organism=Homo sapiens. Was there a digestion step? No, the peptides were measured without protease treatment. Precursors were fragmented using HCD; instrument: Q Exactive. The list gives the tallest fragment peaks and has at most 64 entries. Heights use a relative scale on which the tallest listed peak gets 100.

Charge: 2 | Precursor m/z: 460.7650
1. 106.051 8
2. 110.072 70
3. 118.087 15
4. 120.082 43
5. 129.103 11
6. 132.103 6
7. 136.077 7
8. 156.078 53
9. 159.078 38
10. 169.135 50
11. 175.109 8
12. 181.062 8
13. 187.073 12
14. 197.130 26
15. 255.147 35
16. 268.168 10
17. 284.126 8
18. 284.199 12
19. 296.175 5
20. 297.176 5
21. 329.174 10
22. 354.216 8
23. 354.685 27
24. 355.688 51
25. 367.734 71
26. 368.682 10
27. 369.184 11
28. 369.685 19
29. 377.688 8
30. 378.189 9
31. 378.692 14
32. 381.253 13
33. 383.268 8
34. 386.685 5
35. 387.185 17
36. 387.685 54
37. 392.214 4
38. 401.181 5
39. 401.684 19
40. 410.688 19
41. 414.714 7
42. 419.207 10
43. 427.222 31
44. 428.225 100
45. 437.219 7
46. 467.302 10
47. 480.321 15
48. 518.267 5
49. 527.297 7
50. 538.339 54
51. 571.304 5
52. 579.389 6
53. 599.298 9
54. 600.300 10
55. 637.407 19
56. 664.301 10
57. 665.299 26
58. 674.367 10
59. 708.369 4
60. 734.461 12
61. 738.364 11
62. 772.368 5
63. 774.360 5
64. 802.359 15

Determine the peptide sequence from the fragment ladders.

The uncharged mass of the precursor at m/z 460.7650 (2+) is 919.515 Da.

y series from the C-terminal end, starting value H2O + H+ (19.018):
y1 156.078: +137.060 = H
y2 255.147: +99.069 = V
y3 354.216: +99.069 = V
y4 467.302: +113.086 = L/I
y5 538.339: +71.037 = A
y6 637.407: +99.068 = V
y7 734.461: +97.054 = P
Last y ion to whole peptide (MH+): 186.06 = tentatively W, or A + D, or E + G, order unknown

Here is the b series, read from the N-terminus and starting from a proton (1.007):
b? 187.073: +186.066 = tentatively W, or A + D, or E + G, order unknown
b? 284.126: +97.053 = P

Result: {186.066}PVALVVH, incomplete where a mass is shown. L = Leu or Ile.

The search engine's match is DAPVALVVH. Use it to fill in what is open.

DA weighs 186.064, for the gap of 186.066.
Whole peptide: calculated 919.513 Da, measured 919.515.

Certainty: 99%
Identified fragments:
mz,ion
156.078,y1
255.147,y2
354.216,y3
467.302,y4
538.339,y5
637.407,y6
734.461,y7
367.734,y7^2
187.073,b2
284.126,b3
159.078,a2
268.168,int. APV
284.199,int. VAL
381.253,int. PVAL
383.268,int. VALV
480.321,int. PVALV
579.389,int. PVALVV
110.072,imm. H